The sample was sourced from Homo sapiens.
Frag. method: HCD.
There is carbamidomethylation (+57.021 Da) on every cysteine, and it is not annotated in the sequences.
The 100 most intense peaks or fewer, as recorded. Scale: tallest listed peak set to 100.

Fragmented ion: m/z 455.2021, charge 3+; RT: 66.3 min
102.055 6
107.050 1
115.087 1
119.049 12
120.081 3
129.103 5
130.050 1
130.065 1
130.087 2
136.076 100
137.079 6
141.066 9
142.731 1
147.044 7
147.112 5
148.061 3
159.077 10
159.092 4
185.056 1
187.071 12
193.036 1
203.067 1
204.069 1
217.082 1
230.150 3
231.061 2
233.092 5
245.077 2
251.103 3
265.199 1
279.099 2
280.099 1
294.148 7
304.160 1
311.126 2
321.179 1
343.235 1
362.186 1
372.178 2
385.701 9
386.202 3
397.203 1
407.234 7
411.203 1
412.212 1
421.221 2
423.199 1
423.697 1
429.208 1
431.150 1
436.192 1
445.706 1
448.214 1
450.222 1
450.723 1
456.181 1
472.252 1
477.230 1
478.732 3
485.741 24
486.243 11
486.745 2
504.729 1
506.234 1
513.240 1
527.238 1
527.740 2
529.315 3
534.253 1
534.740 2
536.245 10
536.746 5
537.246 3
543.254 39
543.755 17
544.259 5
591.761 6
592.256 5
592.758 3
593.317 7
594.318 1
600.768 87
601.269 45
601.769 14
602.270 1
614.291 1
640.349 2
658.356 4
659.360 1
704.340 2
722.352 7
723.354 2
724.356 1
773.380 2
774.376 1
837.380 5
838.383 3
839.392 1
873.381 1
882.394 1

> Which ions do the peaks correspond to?
y1 +E: 148.06
y2 +Y: 311.13
y4 +RF: 614.29
y5^2 +R: 385.70
y6^2 +E: 450.22
y7^2 +A: 485.74
y8^2 +D: 543.25
y9^2 +D: 600.77
b2 +YD: 279.10
b8^2: 527.24
y1-H2O: 130.05
y7-NH3^2: 477.23
y8-H2O^2: 534.25
y8-NH3^2: 534.74
y9-H2O^2: 591.76
y9-NH3^2: 592.26
a2: 251.10
internal-DA-CO: 159.08
internal-DA: 187.07
internal-DD-CO: 203.07
internal-DD: 231.06
Imm-E: 102.06
Imm-F: 120.08
Imm-Y: 136.08
Imm-Y iso1: 137.08
b2 iso1: 280.10
y5^2 iso1: 386.20
y7^2 iso1: 486.24
y7^2 iso2: 486.75
y8^2 iso1: 543.76
y8^2 iso2: 544.26
y9-NH3^2 iso1: 592.76
y9^2 iso1: 601.27
y9^2 iso2: 601.77
y9^2 iso3: 602.27

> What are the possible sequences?
YDDAERRFYE (very high)

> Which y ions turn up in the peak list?
y1, y2, y4, y5, y6, y7, y8 and y9.

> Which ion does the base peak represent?
Identity of m/z 136.076: Imm-Y - the immonium ion of tyrosine.

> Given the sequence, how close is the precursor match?
m/z (calc) = 455.2020; error = +0.3 ppm.

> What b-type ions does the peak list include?
b2 and b8.